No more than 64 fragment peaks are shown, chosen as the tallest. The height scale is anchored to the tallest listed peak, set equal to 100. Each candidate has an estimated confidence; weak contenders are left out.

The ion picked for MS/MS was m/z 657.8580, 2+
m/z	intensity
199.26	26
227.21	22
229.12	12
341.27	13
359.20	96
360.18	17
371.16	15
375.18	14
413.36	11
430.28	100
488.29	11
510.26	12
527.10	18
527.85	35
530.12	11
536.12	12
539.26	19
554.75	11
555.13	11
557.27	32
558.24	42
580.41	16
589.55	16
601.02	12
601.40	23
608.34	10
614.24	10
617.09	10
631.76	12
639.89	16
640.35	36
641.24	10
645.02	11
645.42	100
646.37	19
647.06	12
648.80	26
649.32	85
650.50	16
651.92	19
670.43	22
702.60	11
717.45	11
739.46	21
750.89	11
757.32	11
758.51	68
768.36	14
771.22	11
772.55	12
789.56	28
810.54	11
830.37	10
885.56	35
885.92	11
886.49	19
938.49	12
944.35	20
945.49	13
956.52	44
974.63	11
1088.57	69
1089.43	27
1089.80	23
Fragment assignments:
- 359.20: y3 +PSR
- 430.28: y4 +A
- 558.24: y5 +Q
- 645.42: y6 +S
- 758.51: y7 +L
- 1088.57: y10 +GSW
- 601.40: y11(2+) +I
- 227.21: b2 +II
- 371.16: b4 +GS
- 557.27: b5 +W
- 670.43: b6 +L
- 885.56: b8 +SQ
- 956.52: b9 +A
- 341.27: y3-H2O
- 539.26: b5-H2O
- 739.46: b7-H2O
- 938.49: b9-H2O
- 199.26: a2
- 648.80: precursor-H2O(2+)
- 360.18: y3+i
- 646.37: y6+i
- 1089.43: y10+i
Top candidate: IIGSWLSQAPSR, secure, 99%
Modifications: none
Precursor error: -5.9 ppm
Explained intensity: 56%
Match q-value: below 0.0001
Organism: Prymnesium parvum
Precursor neutral mass: 1313.701 Da

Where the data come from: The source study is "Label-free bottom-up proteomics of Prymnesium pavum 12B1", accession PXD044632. Material from Prymnesium parvum was analysed. The sample: strain: 12B1; material: lyophilized cell pellet; extract: tryptic peptides (urea/SDS lysate). Digestion of the proteins employed trypsin. The instrument was Orbitrap Fusion, and the fragmentation method was CID. Fragment tolerance: 0.5 m/z.